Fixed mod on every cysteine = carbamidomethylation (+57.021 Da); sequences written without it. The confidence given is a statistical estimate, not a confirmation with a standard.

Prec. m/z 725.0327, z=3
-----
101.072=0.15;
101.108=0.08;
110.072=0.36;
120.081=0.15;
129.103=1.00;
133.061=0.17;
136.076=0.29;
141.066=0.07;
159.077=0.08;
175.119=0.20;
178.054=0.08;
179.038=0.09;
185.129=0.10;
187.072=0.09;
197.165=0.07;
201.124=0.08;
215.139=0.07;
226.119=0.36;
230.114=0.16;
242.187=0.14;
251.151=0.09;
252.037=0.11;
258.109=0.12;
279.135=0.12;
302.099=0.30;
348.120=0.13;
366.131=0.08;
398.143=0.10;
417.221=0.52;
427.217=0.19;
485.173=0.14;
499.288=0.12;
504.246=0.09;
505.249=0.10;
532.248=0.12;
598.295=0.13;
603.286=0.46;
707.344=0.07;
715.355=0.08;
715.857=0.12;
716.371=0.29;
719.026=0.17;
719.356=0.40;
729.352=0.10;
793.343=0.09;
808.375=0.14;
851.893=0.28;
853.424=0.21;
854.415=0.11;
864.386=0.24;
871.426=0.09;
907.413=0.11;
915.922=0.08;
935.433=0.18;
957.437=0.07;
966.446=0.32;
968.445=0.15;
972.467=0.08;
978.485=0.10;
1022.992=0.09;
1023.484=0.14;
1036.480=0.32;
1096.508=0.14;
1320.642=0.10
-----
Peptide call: KLTQSYQEVQDHLADGANR
ID confidence: confident
Competing matches: none
Theoretical neutral mass: 2172.0560 Da; Mass error: +9.3 ppm; Intensity explained: 56%; Stretches of unproven order: Y6-E8, G16-N18
Peak identities: 101.07 imm. Q, 101.11 a1, 110.07 imm. H, 136.08 imm. Y, 159.08 internal-AD-28, 175.12 y1, 185.13 internal-LA, 187.07 internal-AD, 215.14 internal-LT, 230.11 internal-TQ, 242.19 b2, 251.15 internal-HL, 258.11 internal-QE, 417.22 y4, 427.22 y8(2+), 532.25 y5, 598.30 y11(2+), 603.29 y6, 716.37 y7, 719.03 prec-18(3+), 719.36 prec-17(3+), 729.35 b12(2+), 808.38 y14(2+), 851.89 y15(2+), 853.42 y8, 907.41 y16-17(2+), 915.92 y16(2+), 957.44 y17-18(2+), 966.45 y17(2+), 968.45 y9, 978.49 b8, 1022.99 y18(2+), 1096.51 y10, 1320.64 b11

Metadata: Digestion was done with trypsin. The spectra come from Q Exactive, and fragmentation was by HCD.